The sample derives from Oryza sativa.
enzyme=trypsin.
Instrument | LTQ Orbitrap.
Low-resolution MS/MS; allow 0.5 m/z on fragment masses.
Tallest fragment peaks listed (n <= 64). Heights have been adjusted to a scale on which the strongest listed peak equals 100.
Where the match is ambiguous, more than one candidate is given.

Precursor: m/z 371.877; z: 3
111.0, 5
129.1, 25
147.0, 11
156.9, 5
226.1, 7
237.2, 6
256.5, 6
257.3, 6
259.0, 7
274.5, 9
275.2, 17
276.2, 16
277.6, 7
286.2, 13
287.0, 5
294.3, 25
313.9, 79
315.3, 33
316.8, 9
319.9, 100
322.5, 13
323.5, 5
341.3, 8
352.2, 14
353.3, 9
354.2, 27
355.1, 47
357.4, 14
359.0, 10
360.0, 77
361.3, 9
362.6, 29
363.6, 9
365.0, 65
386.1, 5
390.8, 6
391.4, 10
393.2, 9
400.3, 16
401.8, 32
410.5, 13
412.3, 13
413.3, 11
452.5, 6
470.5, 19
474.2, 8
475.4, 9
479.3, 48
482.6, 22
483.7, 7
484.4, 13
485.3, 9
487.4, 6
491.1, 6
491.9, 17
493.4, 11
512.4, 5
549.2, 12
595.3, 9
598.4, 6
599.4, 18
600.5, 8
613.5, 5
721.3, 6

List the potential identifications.
GVHVATPHPAK, probability 0.99

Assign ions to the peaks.
* 319.9 = y9^3
* 479.3 = y9^2
* 315.3 = y3
* 129.1 = a2 or y1-18
* 294.3 = b3
* 275.2 = y5^2
* 400.3 = b8^2
* 484.4 = b10^2
* 549.2 = y5
* 147.0 = y1
* 391.4 = b8-18^2
* 475.4 = b10-18^2
* 393.2 = b4
* 361.3 = y7^2
* 721.3 = y7
* 156.9 = b2

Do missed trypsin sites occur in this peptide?
No, none.

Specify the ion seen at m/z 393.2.
The peak at m/z 393.2 comes from b4, that is, the first 4 residues (GVHV), charge 1+.